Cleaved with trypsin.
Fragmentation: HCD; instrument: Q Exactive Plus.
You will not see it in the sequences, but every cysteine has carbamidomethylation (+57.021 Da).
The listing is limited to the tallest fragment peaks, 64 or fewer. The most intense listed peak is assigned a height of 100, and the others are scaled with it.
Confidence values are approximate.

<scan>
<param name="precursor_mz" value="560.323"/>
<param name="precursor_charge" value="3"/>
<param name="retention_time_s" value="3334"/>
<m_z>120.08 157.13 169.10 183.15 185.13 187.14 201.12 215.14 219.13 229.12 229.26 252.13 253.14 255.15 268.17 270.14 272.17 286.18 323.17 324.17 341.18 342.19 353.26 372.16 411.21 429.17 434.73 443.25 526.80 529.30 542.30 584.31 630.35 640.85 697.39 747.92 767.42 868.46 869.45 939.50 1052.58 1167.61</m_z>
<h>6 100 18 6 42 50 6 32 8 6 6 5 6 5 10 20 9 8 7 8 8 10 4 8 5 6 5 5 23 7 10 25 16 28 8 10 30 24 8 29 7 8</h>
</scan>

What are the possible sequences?
AITLIDLATHTSGLPR
How sure: 0.99
Other possibilities: -

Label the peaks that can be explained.
157.13 a_2, 187.14 internal IT-CO, 185.13 b_2, 215.14 internal IT, 767.42 y_7, 939.50 y_9, 640.85 y_12 2+, 584.31 y_11 2+, 868.46 y_8, 526.80 y_10 2+, 630.35 y_6, 268.17 b_3-H2O, 747.92 y_14 2+, 272.17 y_2, 1167.61 y_11, 286.18 b_3, 697.39 y_13 2+, 1052.58 y_10, 529.30 y_5, 201.12 internal ID-CO, 229.12 internal ID, 434.73 y_8 2+, 255.15 y_2-NH3

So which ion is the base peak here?
m/z 157.13 is assigned as a_2, that is, the first 2 residues (AI), charge 1+, minus CO.